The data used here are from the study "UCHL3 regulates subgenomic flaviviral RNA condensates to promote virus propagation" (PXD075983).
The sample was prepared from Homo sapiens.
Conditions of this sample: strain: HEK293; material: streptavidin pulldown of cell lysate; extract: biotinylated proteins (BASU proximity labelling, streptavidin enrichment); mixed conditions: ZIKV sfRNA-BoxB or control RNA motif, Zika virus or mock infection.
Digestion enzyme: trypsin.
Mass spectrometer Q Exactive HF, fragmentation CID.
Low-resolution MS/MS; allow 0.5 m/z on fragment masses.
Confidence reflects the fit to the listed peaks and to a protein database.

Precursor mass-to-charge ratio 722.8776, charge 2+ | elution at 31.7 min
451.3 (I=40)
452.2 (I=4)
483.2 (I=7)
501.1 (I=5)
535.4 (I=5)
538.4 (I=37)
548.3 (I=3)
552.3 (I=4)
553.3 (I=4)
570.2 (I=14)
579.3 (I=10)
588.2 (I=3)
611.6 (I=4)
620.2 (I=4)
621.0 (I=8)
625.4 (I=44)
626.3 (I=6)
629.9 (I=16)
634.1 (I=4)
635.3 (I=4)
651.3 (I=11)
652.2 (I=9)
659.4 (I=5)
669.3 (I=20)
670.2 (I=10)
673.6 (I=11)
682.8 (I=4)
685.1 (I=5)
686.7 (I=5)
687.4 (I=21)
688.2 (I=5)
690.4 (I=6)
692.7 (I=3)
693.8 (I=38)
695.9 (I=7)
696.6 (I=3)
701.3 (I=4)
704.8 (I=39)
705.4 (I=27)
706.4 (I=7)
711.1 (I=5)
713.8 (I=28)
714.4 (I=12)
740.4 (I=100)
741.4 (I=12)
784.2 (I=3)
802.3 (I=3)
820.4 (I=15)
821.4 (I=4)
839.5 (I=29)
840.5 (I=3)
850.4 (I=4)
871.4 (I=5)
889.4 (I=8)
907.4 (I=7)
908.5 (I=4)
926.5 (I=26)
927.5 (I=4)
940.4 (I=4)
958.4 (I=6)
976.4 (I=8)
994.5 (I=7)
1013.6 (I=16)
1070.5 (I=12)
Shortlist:
1. VSTSGSSVDSSK(tmtpro): 0.99
Elemental formula: C52[13C]7H102N14[15N]2O25
Error: +2.0 ppm
Matched intensity: 66%
Backbone bonds with an ion: 11 of 11
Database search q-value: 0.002
From protein: Mediator of RNA polymerase II transcription subunit 1 (MED1, Q15648)
Residues: 1365-1376
Order not fixed by the main ion series: none
Interpreted peaks: 451.3: y1, 452.2: y1 isotope, 538.4: y2, 579.3: y9^2+, 588.2: b7-18, 621.0: y10-18^2+, 625.4: y3, 626.3: y3 isotope, 629.9: y10^2+, 673.6: y11^2+, 687.4: b8-18, 688.2: b8-18 isotope, 705.4: b8, 706.4: b8 isotope, 713.8: prec-18^2+, 740.4: y4, 741.4: y4 isotope, 802.3: b9-18, 820.4: b9, 821.4: b9 isotope, 839.5: y5, 840.5: y5 isotope, 889.4: b10-18, 907.4: b10, 926.5: y6, 927.5: y6 isotope, 976.4: b11-18, 994.5: b11, 1013.6: y7, 1070.5: y8